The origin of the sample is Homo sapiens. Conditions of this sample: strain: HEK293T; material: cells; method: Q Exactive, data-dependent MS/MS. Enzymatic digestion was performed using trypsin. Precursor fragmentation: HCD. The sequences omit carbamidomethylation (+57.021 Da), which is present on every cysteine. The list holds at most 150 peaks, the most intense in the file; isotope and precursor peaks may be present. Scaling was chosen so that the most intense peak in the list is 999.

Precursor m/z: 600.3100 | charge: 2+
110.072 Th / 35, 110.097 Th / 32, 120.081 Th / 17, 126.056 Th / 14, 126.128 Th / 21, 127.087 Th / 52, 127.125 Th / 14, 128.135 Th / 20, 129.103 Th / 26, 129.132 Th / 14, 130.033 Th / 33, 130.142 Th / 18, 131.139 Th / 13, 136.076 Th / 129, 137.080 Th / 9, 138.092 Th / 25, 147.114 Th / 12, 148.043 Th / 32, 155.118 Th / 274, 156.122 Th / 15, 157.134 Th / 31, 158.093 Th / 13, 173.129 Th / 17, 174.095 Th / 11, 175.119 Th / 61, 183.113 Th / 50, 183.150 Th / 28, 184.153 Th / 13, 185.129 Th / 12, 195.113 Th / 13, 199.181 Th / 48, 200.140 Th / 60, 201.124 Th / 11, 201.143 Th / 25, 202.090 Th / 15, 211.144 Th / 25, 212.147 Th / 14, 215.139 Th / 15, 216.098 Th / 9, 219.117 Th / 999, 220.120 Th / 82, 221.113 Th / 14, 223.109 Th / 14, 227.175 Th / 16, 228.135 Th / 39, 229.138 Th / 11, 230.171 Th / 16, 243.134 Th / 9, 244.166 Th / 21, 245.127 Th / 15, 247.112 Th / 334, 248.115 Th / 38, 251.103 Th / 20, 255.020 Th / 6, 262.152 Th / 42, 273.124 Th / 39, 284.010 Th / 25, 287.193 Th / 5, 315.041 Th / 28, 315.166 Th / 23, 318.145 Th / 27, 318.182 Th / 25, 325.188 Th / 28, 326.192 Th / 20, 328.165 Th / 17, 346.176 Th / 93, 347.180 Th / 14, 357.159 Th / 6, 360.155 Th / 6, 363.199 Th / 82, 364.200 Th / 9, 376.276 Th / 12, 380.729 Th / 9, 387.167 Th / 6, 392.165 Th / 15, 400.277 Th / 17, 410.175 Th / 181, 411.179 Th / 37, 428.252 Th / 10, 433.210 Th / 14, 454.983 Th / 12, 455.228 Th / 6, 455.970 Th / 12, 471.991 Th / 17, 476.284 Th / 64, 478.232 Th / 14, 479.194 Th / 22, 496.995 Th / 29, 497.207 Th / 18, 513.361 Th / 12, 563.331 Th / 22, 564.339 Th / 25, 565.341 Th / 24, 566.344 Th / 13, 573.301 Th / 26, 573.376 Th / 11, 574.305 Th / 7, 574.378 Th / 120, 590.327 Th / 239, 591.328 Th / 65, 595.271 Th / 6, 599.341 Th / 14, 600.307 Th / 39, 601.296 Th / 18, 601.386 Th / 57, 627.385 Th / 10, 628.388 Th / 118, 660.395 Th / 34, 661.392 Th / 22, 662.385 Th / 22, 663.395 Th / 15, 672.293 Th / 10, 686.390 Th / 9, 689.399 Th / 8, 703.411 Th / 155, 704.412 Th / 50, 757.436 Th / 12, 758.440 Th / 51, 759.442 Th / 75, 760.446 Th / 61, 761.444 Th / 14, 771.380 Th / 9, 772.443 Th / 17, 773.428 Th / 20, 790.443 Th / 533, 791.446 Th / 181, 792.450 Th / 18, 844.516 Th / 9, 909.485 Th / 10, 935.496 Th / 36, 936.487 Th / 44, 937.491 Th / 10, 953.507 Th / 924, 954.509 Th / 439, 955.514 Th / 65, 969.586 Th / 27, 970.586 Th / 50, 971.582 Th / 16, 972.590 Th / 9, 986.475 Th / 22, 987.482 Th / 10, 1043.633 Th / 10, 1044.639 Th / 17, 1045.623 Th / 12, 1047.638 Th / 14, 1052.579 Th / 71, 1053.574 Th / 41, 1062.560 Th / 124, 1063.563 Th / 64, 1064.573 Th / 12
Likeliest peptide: M[+15.9949]VYSINLTSR
Est. probability: 0.99
PTMs: oxidation on M1
Chemical formula: C51H86N14O17S
Theoretical neutral mass: 1198.6016 Da
Precursor mass error: +3.2 ppm
Bond coverage: 9 of 9
Peaks accounted for: immonium Y (136.076), immonium Y isotope (137.080), y_1-NH3+ (158.093), internal-SI-CO (173.129), y_1+ (175.119), b_2-CH4SO+ (183.113), internal-IN-CO (200.140), internal-SI (201.124), internal-LT (215.139), a_2+ (219.117), a_2+ isotope (220.120), internal-YS-CO (223.109), internal-IN (228.135), internal-IN isotope (229.138), y_2-NH3+ (245.127), b_2+ (247.112), b_2+ isotope (248.115), internal-YS (251.103), y_2+ (262.152), internal-SIN (315.166), y_3-NH3+ (346.176), y_3-NH3+ isotope (347.180), y_3+ (363.199), y_3+ isotope (364.200), b_3-H2O+ (392.165), b_3+ (410.175), b_3+ isotope (411.179), internal-SINL (428.252), b_4-CH4SO+ (433.210), y_4+ (476.284), internal-YSIN (478.232), b_4-H2O+ (479.194), b_4+ (497.207), y_5-NH3+ (573.301), y_5-NH3+ isotope (574.305), y_5+ (590.327), y_5+ isotope (591.328), prec++ (600.307), y_6-NH3+ (686.390), y_6+ (703.411), y_6+ isotope (704.412), y_7+ (790.443), y_7+ isotope (791.446), y_7+ 2nd isotope (792.450), y_8-H2O+ (935.496), y_8-NH3+ (936.487), y_8-NH3+ isotope (937.491), y_8+ (953.507), y_8+ isotope (954.509), y_8+ 2nd isotope (955.514), y_9+ (1052.579), y_9+ isotope (1053.574)